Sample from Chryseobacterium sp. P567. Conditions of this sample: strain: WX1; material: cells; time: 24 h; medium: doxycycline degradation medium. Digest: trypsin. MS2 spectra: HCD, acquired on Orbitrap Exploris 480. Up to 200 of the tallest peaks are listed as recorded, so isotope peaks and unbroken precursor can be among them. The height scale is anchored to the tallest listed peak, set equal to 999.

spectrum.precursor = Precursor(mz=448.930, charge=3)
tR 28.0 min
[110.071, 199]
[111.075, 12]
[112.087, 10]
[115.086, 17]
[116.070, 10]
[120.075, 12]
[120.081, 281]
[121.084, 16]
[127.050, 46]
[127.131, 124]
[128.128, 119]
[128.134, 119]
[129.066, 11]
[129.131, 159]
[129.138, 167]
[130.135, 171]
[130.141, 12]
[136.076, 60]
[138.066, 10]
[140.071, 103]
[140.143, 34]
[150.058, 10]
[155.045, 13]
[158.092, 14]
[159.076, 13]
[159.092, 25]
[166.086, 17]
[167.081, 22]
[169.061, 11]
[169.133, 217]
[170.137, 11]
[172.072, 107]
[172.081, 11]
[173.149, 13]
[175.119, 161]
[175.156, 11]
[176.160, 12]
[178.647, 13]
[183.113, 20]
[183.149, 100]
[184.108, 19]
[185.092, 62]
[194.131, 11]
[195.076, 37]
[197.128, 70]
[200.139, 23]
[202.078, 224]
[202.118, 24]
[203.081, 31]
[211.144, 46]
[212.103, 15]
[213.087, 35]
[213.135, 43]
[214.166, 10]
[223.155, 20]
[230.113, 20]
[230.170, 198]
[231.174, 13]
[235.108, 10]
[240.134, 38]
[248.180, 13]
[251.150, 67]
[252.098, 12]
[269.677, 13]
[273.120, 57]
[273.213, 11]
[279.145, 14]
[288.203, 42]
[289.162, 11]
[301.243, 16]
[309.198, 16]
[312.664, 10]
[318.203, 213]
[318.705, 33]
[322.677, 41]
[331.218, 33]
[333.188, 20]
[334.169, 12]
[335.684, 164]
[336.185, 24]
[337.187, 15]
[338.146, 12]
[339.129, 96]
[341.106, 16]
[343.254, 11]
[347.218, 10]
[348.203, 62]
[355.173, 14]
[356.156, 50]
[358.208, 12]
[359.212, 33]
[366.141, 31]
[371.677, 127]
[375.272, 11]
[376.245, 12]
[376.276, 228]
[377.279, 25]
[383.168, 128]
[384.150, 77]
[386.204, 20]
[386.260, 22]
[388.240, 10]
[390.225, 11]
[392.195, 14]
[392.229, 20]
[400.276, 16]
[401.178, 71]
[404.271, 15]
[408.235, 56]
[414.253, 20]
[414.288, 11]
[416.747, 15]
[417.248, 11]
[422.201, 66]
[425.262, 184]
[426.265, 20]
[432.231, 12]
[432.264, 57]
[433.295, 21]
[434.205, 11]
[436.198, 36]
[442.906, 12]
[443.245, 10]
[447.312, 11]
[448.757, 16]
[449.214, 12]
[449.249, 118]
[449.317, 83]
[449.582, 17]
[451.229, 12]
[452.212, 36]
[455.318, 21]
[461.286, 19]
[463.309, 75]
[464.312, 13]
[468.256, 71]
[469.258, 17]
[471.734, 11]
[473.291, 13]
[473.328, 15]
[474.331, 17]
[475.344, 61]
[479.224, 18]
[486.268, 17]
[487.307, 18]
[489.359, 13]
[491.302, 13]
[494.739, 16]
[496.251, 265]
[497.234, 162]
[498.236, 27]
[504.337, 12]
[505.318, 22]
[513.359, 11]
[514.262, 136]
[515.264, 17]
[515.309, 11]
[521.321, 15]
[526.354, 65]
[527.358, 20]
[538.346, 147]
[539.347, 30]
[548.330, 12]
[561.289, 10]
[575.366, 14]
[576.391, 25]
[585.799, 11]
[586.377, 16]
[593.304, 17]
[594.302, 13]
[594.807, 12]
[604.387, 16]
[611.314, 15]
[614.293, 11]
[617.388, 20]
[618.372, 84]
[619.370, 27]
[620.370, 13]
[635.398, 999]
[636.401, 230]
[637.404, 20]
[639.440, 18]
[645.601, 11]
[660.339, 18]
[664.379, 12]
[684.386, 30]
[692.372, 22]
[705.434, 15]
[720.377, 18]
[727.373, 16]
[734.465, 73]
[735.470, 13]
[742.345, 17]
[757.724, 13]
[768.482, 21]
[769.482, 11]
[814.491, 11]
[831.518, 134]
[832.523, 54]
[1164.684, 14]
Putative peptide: QTGNLPVPLHLR
Probability correct: 0.99
Also possible: none in contention
Elemental formula: C60H101N19O16; Monoisotopic mass: 1343.7674 Da; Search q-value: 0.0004; Residues the ladder does not order: Q1-T2, G3-N4
Assigned peaks: 110.07 is imm H; 111.08 is imm H isotope; 112.09 is imm R-NH3; 127.13 is tag reporter; 128.13 is tag reporter; 128.13 is tag reporter; 129.13 is tag reporter; 129.14 is tag reporter; 130.14 is tag reporter; 130.14 is tag reporter; 158.09 is y1-NH3; 159.08 is internal-TG; 169.13 is internal-PV-CO; 170.14 is internal-PV-CO isotope; 172.07 is internal-GN; 175.12 is y1; 183.15 is internal-LP-CO; 197.13 is internal-PV; 202.12 is a2; 211.14 is internal-LP; 212.10 is b2-H2O; 213.09 is b2-NH3; 213.14 is y3(2+); 223.16 is internal-LH-CO; 230.11 is b2; 251.15 is internal-LH; 269.68 is y4(2+); 273.12 is internal-TGN; 288.20 is y2; 318.20 is y5(2+); 318.71 is y5(2+) isotope; 348.20 is internal-PLH; 383.17 is b4-H2O; 384.15 is b4-NH3; 386.20 is internal-TGNL; 401.18 is b4; 408.24 is y3-NH3; 425.26 is y3; 426.27 is y3 isotope; 461.29 is internal-PLHL; 486.27 is a5; 496.25 is b5-H2O; 497.23 is b5-NH3; 498.24 is b5-NH3 isotope; 514.26 is b5; 515.26 is b5 isotope; 521.32 is y4-NH3; 538.35 is y4; 539.35 is y4 isotope; 593.30 is b6-H2O; 594.30 is b6-H2O isotope; 611.31 is b6; 618.37 is y5-NH3; 619.37 is y5-NH3 isotope; 620.37 is y5-NH3 2nd isotope; 635.40 is y5; 636.40 is y5 isotope; 637.40 is y5 2nd isotope; 692.37 is b7-H2O; 734.47 is y6; 735.47 is y6 isotope; 814.49 is y7-NH3; 831.52 is y7; 832.52 is y7 isotope